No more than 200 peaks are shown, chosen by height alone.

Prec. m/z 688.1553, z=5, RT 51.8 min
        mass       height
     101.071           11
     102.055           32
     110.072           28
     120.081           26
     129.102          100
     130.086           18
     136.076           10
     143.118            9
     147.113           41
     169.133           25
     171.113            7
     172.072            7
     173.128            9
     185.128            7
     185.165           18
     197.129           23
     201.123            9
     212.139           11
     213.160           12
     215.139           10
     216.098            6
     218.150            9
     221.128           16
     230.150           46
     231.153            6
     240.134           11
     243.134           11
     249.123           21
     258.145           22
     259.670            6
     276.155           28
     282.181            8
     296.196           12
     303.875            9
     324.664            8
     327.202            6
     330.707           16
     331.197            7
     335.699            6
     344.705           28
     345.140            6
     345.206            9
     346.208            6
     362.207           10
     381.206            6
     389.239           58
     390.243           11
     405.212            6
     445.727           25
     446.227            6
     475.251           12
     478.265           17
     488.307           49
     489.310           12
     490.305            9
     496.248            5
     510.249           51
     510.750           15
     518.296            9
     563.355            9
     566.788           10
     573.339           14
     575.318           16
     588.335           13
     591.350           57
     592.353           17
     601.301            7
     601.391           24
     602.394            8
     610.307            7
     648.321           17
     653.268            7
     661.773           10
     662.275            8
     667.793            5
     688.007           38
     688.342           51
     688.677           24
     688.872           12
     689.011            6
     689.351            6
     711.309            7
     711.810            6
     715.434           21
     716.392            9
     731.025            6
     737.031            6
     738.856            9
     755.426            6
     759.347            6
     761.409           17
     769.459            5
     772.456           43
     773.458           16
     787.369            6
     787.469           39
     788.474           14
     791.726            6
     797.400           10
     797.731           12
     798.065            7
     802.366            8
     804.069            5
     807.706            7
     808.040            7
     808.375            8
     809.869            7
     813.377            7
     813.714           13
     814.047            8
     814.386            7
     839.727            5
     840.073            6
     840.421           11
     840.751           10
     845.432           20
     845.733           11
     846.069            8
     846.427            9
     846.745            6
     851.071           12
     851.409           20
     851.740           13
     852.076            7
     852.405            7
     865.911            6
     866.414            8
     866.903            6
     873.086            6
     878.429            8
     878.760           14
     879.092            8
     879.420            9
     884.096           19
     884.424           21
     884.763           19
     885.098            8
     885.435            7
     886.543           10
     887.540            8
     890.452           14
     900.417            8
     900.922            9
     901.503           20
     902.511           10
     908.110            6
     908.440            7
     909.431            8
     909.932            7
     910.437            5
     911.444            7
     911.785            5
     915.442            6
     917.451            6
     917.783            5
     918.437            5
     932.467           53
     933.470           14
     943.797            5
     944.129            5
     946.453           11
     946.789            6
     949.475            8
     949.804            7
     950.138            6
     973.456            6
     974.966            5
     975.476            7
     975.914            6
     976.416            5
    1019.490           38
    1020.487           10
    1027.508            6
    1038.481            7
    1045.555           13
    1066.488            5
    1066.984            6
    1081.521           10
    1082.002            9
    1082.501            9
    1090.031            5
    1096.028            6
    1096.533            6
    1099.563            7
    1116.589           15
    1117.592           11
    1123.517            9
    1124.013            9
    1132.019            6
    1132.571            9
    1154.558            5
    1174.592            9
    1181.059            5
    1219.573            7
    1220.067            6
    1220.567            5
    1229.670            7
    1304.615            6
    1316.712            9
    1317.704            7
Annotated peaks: y1 = 147.113; y2 = 276.155; y3 = 389.239; y4 = 488.307; y5 = 601.391; y6 = 715.434; y7 = 772.456; y8 = 901.503; y10 = 1116.589; y11 = 1229.670; y12 = 1316.712; y18++ = 1027.508; y19++ = 1096.028; y19+++ = 731.025; y21++ = 1219.573; y21+++ = 813.377; y22+++ = 851.071; y23+++ = 884.096; y25+++ = 949.475; b2 = 230.150; b3 = 331.197; b4 = 478.265; b5 = 591.350; b6++ = 344.705; b7 = 787.469; b8 = 886.543; b24+++ = 908.110; y1-H2O = 129.102; y1-NH3 = 130.086; y2-H2O = 258.145; y7-NH3 = 755.426; y10-NH3 = 1099.563; y15-NH3++ = 840.421; b2-H2O = 212.139; b5-H2O = 573.339; b6-H2O++ = 335.699; b7-H2O = 769.459; a5 = 563.355; PV-CO internal = 169.133; GN internal = 172.072; LS-CO internal = 173.128; VL-CO internal = 185.165; PV internal = 197.129; LS internal = 201.123; VL internal = 213.160; EI-CO internal = 215.139; SQ internal = 216.098; TF-CO internal = 221.128; EI internal = 243.134; TF internal = 249.123; PVV internal = 296.196; NLV internal = 327.202; SQE internal = 345.140; TFL internal = 362.207; KTFL internal = 490.305; Q immonium = 101.071; E immonium = 102.055; H immonium = 110.072; F immonium = 120.081; b2 13C = 231.153; b6++ 13C = 345.206; y3 13C = 390.243; y4 13C = 489.310; b5 13C = 592.353; y5 13C = 602.394; y7 13C = 773.458; b7 13C = 788.474; y21+++ 13C = 813.714; y21+++ 13C2 = 814.047; y21+++ 13C3 = 814.386; y22+++ 13C = 851.409; y22+++ 13C2 = 851.740; y22+++ 13C3 = 852.076; y23+++ 13C = 884.424; y23+++ 13C2 = 884.763; y23+++ 13C3 = 885.098; b8 13C = 887.540; y8 13C = 902.511; b24+++ 13C = 908.440; y25+++ 13C = 949.804; y25+++ 13C2 = 950.138; y19++ 13C = 1096.533; y10 13C = 1117.592; y21++ 13C = 1220.067; y21++ 13C2 = 1220.567; y12 13C = 1317.704
Shortlist:
1. TKTFLPVVLSC(+57.02)HDEIENHSLSQEGNLVLEK	almost certain, 99%
Modifications: carbamidomethylation on C11; Share of listed intensity explained: 55%; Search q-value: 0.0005; Species: Homo sapiens; Observed mass: 3435.740 Da; Order not shown by the fragments: T1-K2, S10-C11, D13-H18, S21-Q22

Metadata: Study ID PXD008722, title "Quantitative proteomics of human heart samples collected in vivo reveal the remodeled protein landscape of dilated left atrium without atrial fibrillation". The material is from Homo sapiens. Recorded for this sample: material: right atrium biopsy; clinical group: mitral valve regurgitation; fraction: 10. Digestion protease: trypsin. Measured on Q Exactive (HCD).